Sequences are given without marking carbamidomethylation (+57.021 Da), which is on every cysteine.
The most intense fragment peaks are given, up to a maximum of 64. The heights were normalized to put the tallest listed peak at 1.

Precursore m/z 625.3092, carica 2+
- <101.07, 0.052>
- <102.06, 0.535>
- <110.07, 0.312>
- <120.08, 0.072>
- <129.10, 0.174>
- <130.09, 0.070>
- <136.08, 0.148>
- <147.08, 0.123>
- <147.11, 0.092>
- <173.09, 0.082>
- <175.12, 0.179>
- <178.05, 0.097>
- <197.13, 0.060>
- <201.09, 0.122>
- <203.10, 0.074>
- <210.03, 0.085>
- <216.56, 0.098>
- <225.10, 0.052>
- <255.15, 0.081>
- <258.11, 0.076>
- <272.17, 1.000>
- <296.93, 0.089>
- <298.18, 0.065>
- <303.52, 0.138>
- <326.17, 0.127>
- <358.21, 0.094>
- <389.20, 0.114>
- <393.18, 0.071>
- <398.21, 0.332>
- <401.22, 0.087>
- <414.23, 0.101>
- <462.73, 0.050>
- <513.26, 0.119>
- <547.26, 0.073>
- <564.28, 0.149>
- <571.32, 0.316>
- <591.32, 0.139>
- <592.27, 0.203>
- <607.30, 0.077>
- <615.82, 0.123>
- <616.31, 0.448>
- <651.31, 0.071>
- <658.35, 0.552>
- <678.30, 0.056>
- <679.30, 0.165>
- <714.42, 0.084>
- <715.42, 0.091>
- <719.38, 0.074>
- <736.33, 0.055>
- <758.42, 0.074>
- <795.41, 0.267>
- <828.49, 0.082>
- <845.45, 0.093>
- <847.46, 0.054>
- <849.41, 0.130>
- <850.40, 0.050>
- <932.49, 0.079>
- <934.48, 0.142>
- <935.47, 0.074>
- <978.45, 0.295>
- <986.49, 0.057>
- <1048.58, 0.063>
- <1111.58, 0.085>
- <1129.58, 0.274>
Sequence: [-17.0265]-QITEHSGIEPR (strong, 90%)
PTMs: cyclisation to pyroglutamate on the N-terminus
Theoretical neutral mass: 1248.6099 Da
Mass error: -4.8 ppm
Intensity explained: 61%
Backbone bonds with an ion: 9 of 10
Measured neutral mass: 1248.604 Da
Fragment ions:
  101.07 immonium Q
  102.06 immonium E
  110.07 immonium H
  175.12 y1
  197.13 a2
  225.10 internal HS
  255.15 y2-17
  272.17 y2
  298.18 a3
  326.17 b3
  389.20 y7-18(2+)
  398.21 y7(2+)
  401.22 y3
  462.73 y8(2+)
  513.26 y9(2+)
  564.28 a5
  571.32 y5
  592.27 b5
  616.31 precursor-18(2+)
  658.35 y6
  679.30 b6
  736.33 b7
  795.41 y7
  849.41 b8
  978.45 b9

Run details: Sample origin: Cohnella sp. Culture supernatants in LDS buffer, short NuPAGE run, in-gel trypsin digestion; nanoLC C18 110 min gradient on Q Exactive HF-X, positive DDA HCD; MaxQuant LFQ. Sample conditions: strain: 56 VKM B-36720; genome: JAZDQE000000000; material: culture supernatant (secretome); extract: in-gel tryptic digest. Proteolysis: trypsin. How were the ions fragmented? By HCD.